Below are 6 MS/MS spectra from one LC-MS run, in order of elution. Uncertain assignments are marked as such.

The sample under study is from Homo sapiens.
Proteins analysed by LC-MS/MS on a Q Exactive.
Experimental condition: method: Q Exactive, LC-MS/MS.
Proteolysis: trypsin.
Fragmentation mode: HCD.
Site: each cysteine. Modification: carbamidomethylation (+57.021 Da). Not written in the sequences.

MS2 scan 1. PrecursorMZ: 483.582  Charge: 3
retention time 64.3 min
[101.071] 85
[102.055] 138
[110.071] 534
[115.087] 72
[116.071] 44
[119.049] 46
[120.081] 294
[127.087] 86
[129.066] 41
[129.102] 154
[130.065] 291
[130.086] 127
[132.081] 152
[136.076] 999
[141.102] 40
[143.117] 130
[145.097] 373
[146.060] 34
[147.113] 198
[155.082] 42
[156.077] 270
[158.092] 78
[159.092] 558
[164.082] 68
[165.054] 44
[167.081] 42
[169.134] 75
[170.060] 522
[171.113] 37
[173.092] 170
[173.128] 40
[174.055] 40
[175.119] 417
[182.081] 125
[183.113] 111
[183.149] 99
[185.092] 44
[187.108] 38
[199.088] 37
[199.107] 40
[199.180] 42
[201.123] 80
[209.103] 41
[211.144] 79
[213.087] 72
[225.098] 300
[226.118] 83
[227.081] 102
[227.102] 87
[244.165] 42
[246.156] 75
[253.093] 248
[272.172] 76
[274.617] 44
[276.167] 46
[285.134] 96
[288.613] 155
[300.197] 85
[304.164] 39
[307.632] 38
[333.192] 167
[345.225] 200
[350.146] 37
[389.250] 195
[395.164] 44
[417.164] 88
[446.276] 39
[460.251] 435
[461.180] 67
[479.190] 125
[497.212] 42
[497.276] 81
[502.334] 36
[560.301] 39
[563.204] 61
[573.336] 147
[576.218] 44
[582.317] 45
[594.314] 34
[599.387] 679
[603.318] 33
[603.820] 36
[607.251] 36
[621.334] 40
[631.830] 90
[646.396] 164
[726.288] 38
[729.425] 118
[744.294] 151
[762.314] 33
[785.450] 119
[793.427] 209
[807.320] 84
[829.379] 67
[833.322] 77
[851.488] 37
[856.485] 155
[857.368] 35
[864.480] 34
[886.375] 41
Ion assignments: 175.119 (y(1) +R), 276.167 (y(2) +T), 389.250 (y(3) +I), 502.334 (y(4) +I), 599.387 (y(5) +P), 300.197 (y(5)++), 785.450 (y(7) +AD), 856.485 (y(8) +A), 497.276 (y(9)++ +H), 603.318 (y(11)++ +PN[Deamidated]), 631.830 (y(12)++ +G), 158.092 (y(1)-NH3), 594.314 (y(11)-H2O++), 576.218 (b(5)-NH3), 288.613 (b(5)-NH3++), 833.322 (b(8)-NH3), 417.164 (b(8)-NH3++), 350.146 (int PN[Deamidated]H), 395.164 (int N[Deamidated]HAA), 110.071 (H immonium), 159.092 (W immonium), 603.820 (y(11)++ isotope)
Rank 1: WGPN[Deamidated]HAADPIITR
Conf.: confident, 99%
Stretches of unproven order: P3-N4, A7-D8

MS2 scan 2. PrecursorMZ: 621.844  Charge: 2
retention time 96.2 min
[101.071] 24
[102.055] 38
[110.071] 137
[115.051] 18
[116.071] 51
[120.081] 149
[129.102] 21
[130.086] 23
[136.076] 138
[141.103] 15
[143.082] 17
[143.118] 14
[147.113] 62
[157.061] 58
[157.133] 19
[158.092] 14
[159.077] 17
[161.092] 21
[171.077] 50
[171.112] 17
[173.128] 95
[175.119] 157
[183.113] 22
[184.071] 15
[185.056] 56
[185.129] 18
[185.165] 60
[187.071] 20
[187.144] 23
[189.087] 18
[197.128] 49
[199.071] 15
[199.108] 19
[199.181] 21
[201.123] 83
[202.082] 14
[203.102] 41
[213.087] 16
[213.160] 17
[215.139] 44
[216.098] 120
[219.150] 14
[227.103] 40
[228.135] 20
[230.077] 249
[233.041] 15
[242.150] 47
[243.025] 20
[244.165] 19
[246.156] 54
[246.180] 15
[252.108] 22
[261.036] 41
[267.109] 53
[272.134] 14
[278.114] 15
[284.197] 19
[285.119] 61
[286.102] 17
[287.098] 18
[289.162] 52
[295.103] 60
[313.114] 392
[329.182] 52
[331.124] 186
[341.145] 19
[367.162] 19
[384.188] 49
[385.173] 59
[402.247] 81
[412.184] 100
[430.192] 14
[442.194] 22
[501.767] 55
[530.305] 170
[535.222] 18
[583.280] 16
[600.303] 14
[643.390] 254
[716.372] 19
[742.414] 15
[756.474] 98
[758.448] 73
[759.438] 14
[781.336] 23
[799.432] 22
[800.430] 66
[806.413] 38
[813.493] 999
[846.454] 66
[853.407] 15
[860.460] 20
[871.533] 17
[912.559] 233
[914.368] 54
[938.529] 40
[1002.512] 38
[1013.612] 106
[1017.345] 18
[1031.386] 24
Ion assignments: 175.119 (y(1) +R), 289.162 (y(2) +N), 402.247 (y(3) +L), 530.305 (y(4) +Q), 643.390 (y(5) +I), 756.474 (y(6) +L), 813.493 (y(7) +G), 912.559 (y(8) +V), 1013.612 (y(9) +T), 230.077 (b(2) +NN[Deamidated]), 331.124 (b(3) +T), 430.192 (b(4) +V), 600.303 (b(6) +GL), 158.092 (y(1)-NH3), 272.134 (y(2)-NH3), 313.114 (b(3)-H2O), 412.184 (b(4)-H2O), 202.082 (a(2)), 143.118 (int GL-CO), 171.112 (int GL), 173.128 (int TV-CO), 183.113 (int TV-H2O), 201.123 (int TV), 228.135 (int LN), 242.150 (int IQ), 284.197 (int GLI), 101.071 (Q immonium)
Rank 1: NN[Deamidated]TVGLIQLNR
Conf.: tentative, 55%
Close rivals: N[Deamidated]NTVGLIQLNR (tentative, 45%)

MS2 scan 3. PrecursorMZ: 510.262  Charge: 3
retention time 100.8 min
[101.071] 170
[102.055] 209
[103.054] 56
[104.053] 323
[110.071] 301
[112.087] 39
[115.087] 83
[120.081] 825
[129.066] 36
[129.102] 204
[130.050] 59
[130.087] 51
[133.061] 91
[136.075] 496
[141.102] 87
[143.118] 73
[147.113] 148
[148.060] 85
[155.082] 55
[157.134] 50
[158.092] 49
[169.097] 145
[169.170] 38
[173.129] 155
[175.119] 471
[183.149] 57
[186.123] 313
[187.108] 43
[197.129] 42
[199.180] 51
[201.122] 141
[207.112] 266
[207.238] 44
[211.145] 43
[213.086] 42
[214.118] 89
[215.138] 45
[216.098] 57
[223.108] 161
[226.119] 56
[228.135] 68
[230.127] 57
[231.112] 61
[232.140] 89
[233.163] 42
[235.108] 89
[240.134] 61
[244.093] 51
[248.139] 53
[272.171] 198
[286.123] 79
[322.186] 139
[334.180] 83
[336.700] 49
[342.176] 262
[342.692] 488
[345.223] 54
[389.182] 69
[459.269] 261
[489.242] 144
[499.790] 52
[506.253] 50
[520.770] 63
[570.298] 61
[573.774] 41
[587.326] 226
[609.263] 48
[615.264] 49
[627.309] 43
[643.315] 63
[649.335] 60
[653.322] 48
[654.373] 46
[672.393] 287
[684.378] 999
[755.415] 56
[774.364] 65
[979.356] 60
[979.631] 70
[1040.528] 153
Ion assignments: 175.119 (y(1) +R), 232.140 (y(2) +G), 345.223 (y(3) +L), 459.269 (y(4) +N), 587.326 (y(5) +Q), 684.378 (y(6) +P), 342.692 (y(6)++), 755.415 (y(7) +A), 1040.528 (y(10) +PGM), 520.770 (y(10)++), 214.118 (b(2) +NV), 342.176 (b(3) +Q), 489.242 (b(4) +F), 643.315 (b(6) +PG), 774.364 (b(7) +M), 158.092 (y(1)-NH3), 570.298 (y(5)-NH3), 334.180 (y(6)-NH3++), 186.123 (a(2)), 141.102 (int AP-CO), 155.082 (int PG), 169.097 (int AP), 226.119 (int PQ), 228.135 (int VQ), 286.123 (int PGM), 101.071 (Q immonium), 104.053 (M immonium), 112.087 (R-NH3 immonium), 120.081 (F immonium)
Rank 1: NVQFPGMAPQNLGR
Conf.: confident, 99%
Stretches of unproven order: N1-V2, P5-G6

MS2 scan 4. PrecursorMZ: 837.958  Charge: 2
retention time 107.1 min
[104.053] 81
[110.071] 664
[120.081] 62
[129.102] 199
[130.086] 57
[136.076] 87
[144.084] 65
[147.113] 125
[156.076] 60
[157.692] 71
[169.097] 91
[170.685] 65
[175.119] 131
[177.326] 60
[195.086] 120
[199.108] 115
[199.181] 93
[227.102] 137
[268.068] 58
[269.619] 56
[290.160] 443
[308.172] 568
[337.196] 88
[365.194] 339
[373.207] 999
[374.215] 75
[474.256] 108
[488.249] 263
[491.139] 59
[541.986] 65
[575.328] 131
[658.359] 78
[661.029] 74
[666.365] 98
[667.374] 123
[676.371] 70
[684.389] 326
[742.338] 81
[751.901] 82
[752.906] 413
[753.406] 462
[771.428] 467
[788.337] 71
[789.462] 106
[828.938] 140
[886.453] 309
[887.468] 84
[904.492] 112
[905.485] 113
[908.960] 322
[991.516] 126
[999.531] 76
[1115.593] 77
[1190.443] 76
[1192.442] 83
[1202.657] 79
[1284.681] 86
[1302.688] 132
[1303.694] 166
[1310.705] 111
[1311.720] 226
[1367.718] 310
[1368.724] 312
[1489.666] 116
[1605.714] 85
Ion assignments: 147.113 (y(1) +K), 373.207 (y(3) +PE), 474.256 (y(4) +T), 684.389 (y(6) +PL), 771.428 (y(7) +S), 886.453 (y(8) +N[Deamidated]), 999.531 (y(9) +L), 1310.705 (y(12) +PLT), 1367.718 (y(13) +G), 752.906 (y(14)++ +H), 308.172 (b(3) +GLH), 365.194 (b(4) +G), 575.328 (b(6) +PL), 676.371 (b(7) +T), 789.462 (b(8) +L), 904.492 (b(9) +N[Deamidated]), 991.516 (b(10) +S), 1302.688 (b(13) +PLT), 129.102 (y(1)-H2O), 130.086 (y(1)-NH3), 667.374 (y(6)-NH3), 753.406 (y(7)-H2O), 290.160 (b(3)-H2O), 658.359 (b(7)-H2O), 887.468 (b(9)-NH3), 1284.681 (b(13)-H2O), 337.196 (a(4)), 828.938 (precursor-H2O++), 195.086 (int HG), 199.108 (int TP), 227.102 (int PE), 110.071 (H immonium), 1303.694 (b(13) isotope), 1368.724 (y(13) isotope)
Rank 1: GLHGPLTLN[Deamidated]SPLTPEK
Conf.: confident, 99%
Stretches of unproven order: G1-L2, P5-L6, P11-L12, P14-E15

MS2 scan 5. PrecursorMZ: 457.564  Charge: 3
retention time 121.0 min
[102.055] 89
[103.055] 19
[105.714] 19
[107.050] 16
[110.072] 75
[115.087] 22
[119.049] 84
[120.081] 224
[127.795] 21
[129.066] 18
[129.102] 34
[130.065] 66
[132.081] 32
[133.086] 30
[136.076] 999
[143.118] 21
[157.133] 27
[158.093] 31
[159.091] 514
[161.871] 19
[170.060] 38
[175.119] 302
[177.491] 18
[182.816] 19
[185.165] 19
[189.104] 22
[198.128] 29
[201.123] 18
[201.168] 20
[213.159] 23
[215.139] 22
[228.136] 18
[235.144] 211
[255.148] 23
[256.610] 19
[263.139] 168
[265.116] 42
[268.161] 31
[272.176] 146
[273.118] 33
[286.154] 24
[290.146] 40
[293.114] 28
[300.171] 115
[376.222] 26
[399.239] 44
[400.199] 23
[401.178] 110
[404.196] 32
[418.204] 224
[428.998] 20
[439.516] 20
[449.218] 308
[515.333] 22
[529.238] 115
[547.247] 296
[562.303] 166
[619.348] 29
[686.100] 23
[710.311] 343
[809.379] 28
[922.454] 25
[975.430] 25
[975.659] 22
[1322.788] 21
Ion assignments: 175.119 (y(1) +R), 290.146 (y(2) +D), 418.204 (y(3) +Q), 547.247 (y(4) +E), 710.311 (y(5) +Y), 809.379 (y(6) +V), 922.454 (y(7) +L), 263.139 (b(2) +YV), 449.218 (b(3) +W), 562.303 (b(4) +L), 158.093 (y(1)-NH3), 273.118 (y(2)-NH3), 401.178 (y(3)-NH3), 529.238 (y(4)-H2O), 235.144 (a(2)), 185.165 (int LV-CO), 213.159 (int LV), 265.116 (int YE-CO), 272.176 (int WL-CO), 286.154 (int VW), 293.114 (int YE), 300.171 (int WL), 376.222 (int LVY), 399.239 (int VWL), 102.055 (E immonium), 136.076 (Y immonium), 159.091 (W immonium)
Rank 1: YVWLVYEQDR
Conf.: confident, 99%
Stretches of unproven order: Y1-V2

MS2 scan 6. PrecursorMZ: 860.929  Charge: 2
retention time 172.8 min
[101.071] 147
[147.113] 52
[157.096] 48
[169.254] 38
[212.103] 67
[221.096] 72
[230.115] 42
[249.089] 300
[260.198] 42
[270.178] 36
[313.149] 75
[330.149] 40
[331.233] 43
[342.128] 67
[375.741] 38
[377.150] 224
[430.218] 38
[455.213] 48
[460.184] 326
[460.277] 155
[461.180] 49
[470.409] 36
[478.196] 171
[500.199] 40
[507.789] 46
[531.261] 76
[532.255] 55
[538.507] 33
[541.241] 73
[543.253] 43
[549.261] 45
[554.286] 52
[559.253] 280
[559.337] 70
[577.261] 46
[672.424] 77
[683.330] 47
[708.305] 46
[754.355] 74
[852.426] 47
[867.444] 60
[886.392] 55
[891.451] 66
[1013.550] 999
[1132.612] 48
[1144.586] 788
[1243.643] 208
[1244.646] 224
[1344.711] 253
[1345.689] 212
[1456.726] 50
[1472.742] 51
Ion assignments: 147.113 (y(1) +K), 260.198 (y(2) +L), 331.233 (y(3) +A), 460.277 (y(4) +E), 559.337 (y(5) +V), 672.424 (y(6) +L), 1013.550 (y(9) +PED), 1144.586 (y(10) +M), 1243.643 (y(11) +V), 1344.711 (y(12) +T), 1472.742 (y(13) +Q), 249.089 (b(2) +M[Oxidation]T), 377.150 (b(3) +Q), 478.196 (b(4) +T), 577.261 (b(5) +V), 708.305 (b(6) +M), 313.149 (b(3)-CH4SO), 460.184 (b(4)-H2O), 559.253 (b(5)-H2O), 221.096 (a(2)), 852.426 (precursor-NH3++), 212.103 (int TQ-H2O), 230.115 (int TQ), 342.128 (int PED), 455.213 (int PEDL), 101.071 (Q immonium), 1244.646 (y(11) isotope)
Rank 1: M[Oxidation]TQTVMPEDLVEALK
Conf.: confident, 99%
Stretches of unproven order: M1-T2, P7-D9